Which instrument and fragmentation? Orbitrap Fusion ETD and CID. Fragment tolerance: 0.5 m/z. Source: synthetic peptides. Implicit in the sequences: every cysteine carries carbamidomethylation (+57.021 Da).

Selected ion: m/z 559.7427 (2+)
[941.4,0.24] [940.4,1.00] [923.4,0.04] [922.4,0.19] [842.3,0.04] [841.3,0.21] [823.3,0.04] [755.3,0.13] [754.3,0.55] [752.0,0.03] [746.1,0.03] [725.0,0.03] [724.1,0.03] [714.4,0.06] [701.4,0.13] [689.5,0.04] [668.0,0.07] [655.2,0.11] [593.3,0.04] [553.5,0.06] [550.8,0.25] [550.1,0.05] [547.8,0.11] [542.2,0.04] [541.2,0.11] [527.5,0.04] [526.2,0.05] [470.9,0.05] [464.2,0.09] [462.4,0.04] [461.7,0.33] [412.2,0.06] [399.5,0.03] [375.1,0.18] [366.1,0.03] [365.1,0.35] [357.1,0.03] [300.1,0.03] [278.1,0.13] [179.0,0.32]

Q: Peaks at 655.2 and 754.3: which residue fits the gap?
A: The interval measures 99.1 and matches valine (V), residue mass 99.1.

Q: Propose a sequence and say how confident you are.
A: HSEATEVSVC - 99%

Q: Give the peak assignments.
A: 179.0 = y1; 278.1 = y2; 365.1 = y3; 464.2 = y4; 593.3 = y5; 526.2 = b5; 655.2 = b6; 754.3 = b7; 841.3 = b8; 940.4 = b9; 823.3 = b8-H2O; 922.4 = b9-H2O; 461.7 = b9-H2O++; 550.8 = precursor-H2O++; 366.1 = y3 13C; 755.3 = b7 13C; 842.3 = b8 13C; 923.4 = b9-H2O 13C; 941.4 = b9 13C

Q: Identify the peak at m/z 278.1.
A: Identity of m/z 278.1: y2 - the last 2 residues (VC), charge 1+.

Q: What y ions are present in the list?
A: y1, y2, y3, y4 and y5.